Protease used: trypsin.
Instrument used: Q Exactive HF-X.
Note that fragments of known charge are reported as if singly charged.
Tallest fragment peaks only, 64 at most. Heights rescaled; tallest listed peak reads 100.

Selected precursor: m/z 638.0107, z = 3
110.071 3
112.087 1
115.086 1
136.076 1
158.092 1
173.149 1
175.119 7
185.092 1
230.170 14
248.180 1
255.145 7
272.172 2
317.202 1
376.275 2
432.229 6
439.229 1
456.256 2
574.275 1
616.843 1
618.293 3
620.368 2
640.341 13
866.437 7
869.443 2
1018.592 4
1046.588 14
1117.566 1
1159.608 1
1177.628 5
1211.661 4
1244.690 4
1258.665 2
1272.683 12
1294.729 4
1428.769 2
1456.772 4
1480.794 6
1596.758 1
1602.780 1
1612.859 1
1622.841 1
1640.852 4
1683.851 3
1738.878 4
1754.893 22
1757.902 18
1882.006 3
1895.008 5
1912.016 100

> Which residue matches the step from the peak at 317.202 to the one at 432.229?
The two peaks differ by 115.027; this matches aspartate (D), residue mass 115.027.

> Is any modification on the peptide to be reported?
Yep: a TMT 6/10/11-plex tag on the N-terminus and a TMT 6/10/11-plex tag on K6.

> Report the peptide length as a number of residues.
The peptide is 14 residues long.

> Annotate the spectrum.
imm(R-NH3) (112.087); y1-NH3 (158.092); y1 (175.119); cleaved tag (230.170); y2-NH3 (255.145); y2 (272.172); b1 (317.202); b2 (432.229); y4-NH3 (439.229); y4 (456.256); b4 (618.293); y6 (640.341); y8 (866.437); a6 (1018.592); b6 (1046.588); a8 (1244.690); b8 (1272.683); y10 (1294.729); a10 (1428.769); b10 (1456.772); y12 (1480.794); a12 (1612.859); b12-H2O (1622.841); b12 (1640.852); p (1912.016)

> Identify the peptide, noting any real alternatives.
[+229.1629]-SDGEAK[+229.1629]PEPSPSPR - very strong

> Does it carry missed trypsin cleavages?
It has none.

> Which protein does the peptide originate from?
DNA (cytosine-5)-methyltransferase 1 (DNMT1, P26358), residues 143 to 156.

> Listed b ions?
b1, b2, b4, b6, b8, b10 and b12.

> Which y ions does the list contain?
y1, y2, y4, y6, y8, y10 and y12.